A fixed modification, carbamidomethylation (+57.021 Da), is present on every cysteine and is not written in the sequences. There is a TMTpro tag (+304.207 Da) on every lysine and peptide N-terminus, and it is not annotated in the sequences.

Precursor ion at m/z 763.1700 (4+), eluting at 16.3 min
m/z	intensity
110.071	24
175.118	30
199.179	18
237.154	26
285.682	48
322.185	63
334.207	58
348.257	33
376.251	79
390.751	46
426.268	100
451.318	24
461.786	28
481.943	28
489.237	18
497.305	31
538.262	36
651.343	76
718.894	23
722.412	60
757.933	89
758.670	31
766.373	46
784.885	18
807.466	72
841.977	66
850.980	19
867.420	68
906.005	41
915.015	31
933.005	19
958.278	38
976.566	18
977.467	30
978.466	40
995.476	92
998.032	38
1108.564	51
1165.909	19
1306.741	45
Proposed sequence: APPPLAAALAHEAVSQLLQTDLSEFR (confidence 99%)
Mods: only the fixed ones
Formula: C131[13C]7H222N34[15N]2O41
Error: -2.0 ppm
Share of listed intensity explained: 64%
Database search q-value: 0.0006
Organism: Homo sapiens
Peak assignments: y1 175.118 | y2 322.185 | y4 538.262 | y5 651.343 | y6 766.373 | y7 867.420 | y8 995.476 | y9 1108.564 | b1 376.251 | b12²⁺ 722.412 | b13²⁺ 757.933 | b14²⁺ 807.466 | b15²⁺ 850.980 | b16²⁺ 915.015 | y8-H2O 977.467 | y8-NH3 978.466 | y8-H2O²⁺ 489.237 | b15-H2O²⁺ 841.977 | b16-H2O²⁺ 906.005 | a1 348.257 | parent-H2O⁴⁺ 758.670 | Imm-H 110.071

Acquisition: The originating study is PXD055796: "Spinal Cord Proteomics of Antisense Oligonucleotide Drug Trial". The sample was taken from Homo sapiens. Urea lysis, LysC/trypsin digestion, HLB desalting, TMT labelling with a pooled internal standard per batch, high-pH reversed-phase offline fractionation, nano C18 180-min gradient, data-dependent HCD MS/MS on Orbitrap Astral. The proteins underwent trypsin digestion. Run on Orbitrap Astral, fragmented with HCD.